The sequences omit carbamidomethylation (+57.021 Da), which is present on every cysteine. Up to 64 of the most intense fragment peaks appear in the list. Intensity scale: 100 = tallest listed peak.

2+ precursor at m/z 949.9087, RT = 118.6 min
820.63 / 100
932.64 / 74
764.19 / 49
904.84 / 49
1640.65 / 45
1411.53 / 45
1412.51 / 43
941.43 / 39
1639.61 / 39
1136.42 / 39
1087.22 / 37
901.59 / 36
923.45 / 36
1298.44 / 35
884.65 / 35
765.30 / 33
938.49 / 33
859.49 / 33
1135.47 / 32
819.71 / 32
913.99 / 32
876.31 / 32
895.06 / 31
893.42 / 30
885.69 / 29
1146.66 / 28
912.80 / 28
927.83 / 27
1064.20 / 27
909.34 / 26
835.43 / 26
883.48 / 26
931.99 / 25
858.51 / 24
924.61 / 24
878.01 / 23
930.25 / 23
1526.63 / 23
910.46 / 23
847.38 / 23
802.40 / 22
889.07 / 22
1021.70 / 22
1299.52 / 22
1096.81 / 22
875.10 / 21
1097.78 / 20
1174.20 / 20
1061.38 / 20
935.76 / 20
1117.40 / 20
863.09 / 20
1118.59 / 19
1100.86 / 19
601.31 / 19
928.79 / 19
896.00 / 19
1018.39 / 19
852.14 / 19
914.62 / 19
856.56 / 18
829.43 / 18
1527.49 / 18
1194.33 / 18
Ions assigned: 601.31 is y5 | 835.43 is y7 | 1117.40 is b11-H2O | 1135.47 is b11 | 1298.44 is b12 | 1299.52 is b12 13C | 1411.53 is b13 | 1412.51 is b13 13C | 1526.63 is b14 | 1527.49 is b14 13C | 1639.61 is b15 | 1640.65 is b15 13C
ID: NGDTGECTDNAYIDIQL (good)
Mods: only the fixed ones | Formula: C77H119N21O33S | Calculated mass: 1897.8000 Da | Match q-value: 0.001 | Source protein: Kininogen-1 (KNG1, P01042) | Location: 223-239 | Protein's organism: Homo sapiens | Neutral mass: 1897.803 Da | Stretches of unproven order: N1-N10, Q16-L17

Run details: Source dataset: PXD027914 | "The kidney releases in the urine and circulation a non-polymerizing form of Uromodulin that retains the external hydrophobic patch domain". Species sampled: Homo sapiens. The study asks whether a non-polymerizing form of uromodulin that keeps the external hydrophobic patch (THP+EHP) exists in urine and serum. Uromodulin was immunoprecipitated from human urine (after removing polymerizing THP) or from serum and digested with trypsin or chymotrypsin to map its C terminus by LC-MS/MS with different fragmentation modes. Enzyme: chymotrypsin. The peptide ions were fragmented by CID. Expect fragment mass errors of up to 0.5 m/z.